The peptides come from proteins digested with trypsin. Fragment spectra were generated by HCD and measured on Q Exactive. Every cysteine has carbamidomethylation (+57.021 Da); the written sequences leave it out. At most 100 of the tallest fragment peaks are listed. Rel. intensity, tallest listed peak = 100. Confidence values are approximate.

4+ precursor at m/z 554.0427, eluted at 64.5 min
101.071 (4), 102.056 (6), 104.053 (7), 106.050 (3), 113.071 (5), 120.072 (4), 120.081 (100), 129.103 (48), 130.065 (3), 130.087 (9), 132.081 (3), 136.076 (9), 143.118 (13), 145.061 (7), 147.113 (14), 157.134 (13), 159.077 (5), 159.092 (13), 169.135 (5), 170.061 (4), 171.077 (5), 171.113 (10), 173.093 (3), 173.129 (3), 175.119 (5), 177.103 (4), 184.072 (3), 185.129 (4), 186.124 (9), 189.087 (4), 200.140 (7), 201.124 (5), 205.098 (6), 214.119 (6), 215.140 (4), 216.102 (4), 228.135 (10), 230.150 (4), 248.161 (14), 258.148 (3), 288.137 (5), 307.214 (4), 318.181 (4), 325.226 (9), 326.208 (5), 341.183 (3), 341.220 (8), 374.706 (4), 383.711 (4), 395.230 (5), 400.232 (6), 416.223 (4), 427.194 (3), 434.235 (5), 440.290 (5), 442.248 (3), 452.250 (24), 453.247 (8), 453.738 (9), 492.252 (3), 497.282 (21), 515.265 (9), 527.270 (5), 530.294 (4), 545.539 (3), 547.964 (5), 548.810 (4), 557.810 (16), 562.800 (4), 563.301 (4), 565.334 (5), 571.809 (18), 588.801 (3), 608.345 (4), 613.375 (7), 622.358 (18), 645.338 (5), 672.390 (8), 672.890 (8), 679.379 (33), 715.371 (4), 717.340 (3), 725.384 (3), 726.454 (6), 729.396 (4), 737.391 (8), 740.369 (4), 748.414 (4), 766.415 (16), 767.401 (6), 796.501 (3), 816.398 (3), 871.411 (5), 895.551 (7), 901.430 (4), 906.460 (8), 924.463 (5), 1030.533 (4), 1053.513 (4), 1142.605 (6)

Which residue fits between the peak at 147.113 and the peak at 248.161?
The distance between the peaks is 101.048, which fits the residue mass of threonine (T), 101.048.

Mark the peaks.
147.11 (y1), 248.16 (y2), 395.23 (y3), 452.25 (y4), 565.33 (y5), 622.36 (y6), 679.38 (y7), 766.42 (y8), 383.71 (y8²⁺), 434.24 (y9²⁺), 325.23 (b3), 515.27 (b10²⁺), 1142.61 (b11), 571.81 (b11²⁺), 645.34 (b12²⁺), 129.10 (y1-H2O), 130.09 (y1-NH3), 230.15 (y2-H2O), 374.71 (y8-H2O²⁺), 906.46 (y10-H2O), 453.74 (y10-H2O²⁺), 527.27 (y11-H2O²⁺), 307.21 (b3-H2O), 562.80 (b11-H2O²⁺), 563.30 (b11-NH3²⁺), 715.37 (b14-H2O²⁺), 816.40 (b17-NH3²⁺), 143.12 (int. GI-CO), 145.06 (int. SG), 159.08 (int. GT), 171.08 (int. ST-H2O), 171.11 (int. GI), 177.10 (int. FG-CO), 189.09 (int. ST), 205.10 (int. FG), 228.14 (int. GGI), 318.18 (int. GIF), 102.06 (immonium E), 120.08 (immonium F)

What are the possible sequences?
KPVKSSTEDGIFGTSGGIGFTK
Confidence: 99%
Could also be: none close

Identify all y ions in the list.
y1, y2, y3, y4, y5, y6, y7, y8 and y9.

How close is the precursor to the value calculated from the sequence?
By calculation the m/z is 554.0417, which means an error of +1.9 ppm.